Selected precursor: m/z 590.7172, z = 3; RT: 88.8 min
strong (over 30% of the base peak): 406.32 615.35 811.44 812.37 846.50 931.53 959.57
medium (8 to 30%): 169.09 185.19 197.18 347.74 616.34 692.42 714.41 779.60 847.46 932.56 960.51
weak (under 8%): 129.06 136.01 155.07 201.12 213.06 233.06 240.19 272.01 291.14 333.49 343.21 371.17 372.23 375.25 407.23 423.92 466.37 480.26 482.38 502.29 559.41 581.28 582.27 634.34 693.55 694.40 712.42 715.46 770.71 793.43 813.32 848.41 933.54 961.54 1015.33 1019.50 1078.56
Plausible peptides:
1) IVIRPLPGLPVIRDLV (prob. 99%)
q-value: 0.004
Ions assigned: y7 (811.44), b8 (846.50), y7^2 (406.32), b9 (959.57), y7+i (812.37), y5 (615.35), b8+i (847.46), b9+i (960.51), y6 (714.41), y14^2 (779.60), a2 (185.19), b6 (692.42), y5+i (616.34), y6+i (715.46), b8^2 (423.92), y7-H2O (793.43), b6+i (693.55), y4 (502.29), b9^2 (480.26), y10 (1078.56)

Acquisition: Digest: trypsin. Instrument: Orbitrap Fusion, HCD. Fragment m/z values are accurate only to about 0.5.